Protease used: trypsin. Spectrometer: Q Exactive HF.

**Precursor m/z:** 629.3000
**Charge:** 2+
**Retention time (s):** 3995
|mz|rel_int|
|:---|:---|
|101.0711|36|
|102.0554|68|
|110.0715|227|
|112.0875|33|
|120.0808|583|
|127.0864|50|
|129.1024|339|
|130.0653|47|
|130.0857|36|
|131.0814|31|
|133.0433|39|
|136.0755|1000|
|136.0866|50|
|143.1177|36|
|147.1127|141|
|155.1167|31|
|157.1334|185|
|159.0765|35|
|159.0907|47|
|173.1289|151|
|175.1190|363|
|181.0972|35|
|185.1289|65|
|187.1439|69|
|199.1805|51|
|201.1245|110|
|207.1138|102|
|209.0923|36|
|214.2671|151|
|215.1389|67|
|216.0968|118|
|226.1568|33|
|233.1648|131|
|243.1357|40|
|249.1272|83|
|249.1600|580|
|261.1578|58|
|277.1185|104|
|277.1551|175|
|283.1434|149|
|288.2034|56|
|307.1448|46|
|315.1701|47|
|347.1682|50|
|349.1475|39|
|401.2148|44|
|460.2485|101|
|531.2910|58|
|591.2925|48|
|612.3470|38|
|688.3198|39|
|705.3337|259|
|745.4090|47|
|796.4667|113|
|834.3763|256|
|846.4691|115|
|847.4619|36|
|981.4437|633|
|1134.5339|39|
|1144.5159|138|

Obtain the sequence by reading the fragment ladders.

The precursor is at m/z 629.3000, its charge is 2+, and its neutral mass is 1256.585 Da.

Reading from the C-terminal end, the y series starts at water plus a proton (19.018):
y1 175.1190: +156.1012 = R
y3 347.1682: +172.0492 = tentatively D + G, order unknown
y4 460.2485: +113.0803 = L/I
y5 591.2925: +131.0440 = M
y6 705.3337: +114.0412 = N
y7 834.3763: +129.0426 = E
y8 981.4437: +147.0674 = F
y9 1144.5159: +163.0722 = Y
Final y -> MH+: 113.08 = L/I

These singly charged ions give only part of the sequence: LYFENML[172.0492]R. L = Leu or Ile.

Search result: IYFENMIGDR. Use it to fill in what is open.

172.0492 = GD (calculated 172.048)
Whole peptide: calculated 1256.586 Da, measured 1256.585.

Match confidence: very strong, 99%
Fragment ions: immonium E = 102.0554, immonium R-NH3 = 112.0875, immonium F = 120.0808, immonium Y = 136.0755, y1 = 175.1190, a2 = 249.1600, internal-FE = 277.1185, b2 = 277.1551, y3 = 347.1682, y4 = 460.2485, y5 = 591.2925, y6 = 705.3337, y7 = 834.3763, y8 = 981.4437, y9 = 1144.5159
Probable co-eluting peptide: VLRNELALETTLNEIR (3+), giving y2 = 288.2034, y4 = 531.2910, b5 = 612.3470, b7 = 796.4667, y7 = 846.4691